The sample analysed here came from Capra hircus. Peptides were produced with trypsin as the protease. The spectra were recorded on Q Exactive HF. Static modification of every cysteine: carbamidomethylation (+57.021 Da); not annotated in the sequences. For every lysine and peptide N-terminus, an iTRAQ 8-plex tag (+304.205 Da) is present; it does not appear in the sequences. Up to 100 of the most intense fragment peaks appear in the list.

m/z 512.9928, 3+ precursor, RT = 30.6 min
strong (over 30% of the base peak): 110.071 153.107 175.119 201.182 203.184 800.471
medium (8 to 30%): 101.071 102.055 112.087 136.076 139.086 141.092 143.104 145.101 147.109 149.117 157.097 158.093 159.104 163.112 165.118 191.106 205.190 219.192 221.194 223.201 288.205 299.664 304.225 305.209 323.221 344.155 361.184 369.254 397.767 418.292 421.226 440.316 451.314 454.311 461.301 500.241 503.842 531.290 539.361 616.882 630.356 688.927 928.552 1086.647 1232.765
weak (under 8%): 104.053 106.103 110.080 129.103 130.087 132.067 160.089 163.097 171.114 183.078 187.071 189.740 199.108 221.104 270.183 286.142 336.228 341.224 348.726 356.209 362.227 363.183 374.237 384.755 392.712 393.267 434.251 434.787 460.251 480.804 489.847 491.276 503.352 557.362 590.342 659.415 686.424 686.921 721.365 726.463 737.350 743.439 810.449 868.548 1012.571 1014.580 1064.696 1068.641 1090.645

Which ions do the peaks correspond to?
175.12  y1 +R
361.18  y3 +GE
460.25  y4 +V
531.29  y5 +A
630.36  y6 +V
743.44  y7 +L
800.47  y8 +G
369.25  b1++ +K
397.77  b2++ +G
454.31  b3++ +L
503.84  b4++ +V
539.36  b5++ +A
158.09  y1-NH3
344.16  y3-NH3
102.06  imm. E
112.09  imm. R-NH3

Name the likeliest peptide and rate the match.
KGLVAVGER 99%

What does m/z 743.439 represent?
The ion at m/z 743.439 is y7, corresponding to the last 7 residues (LVAVGER), charge 1+.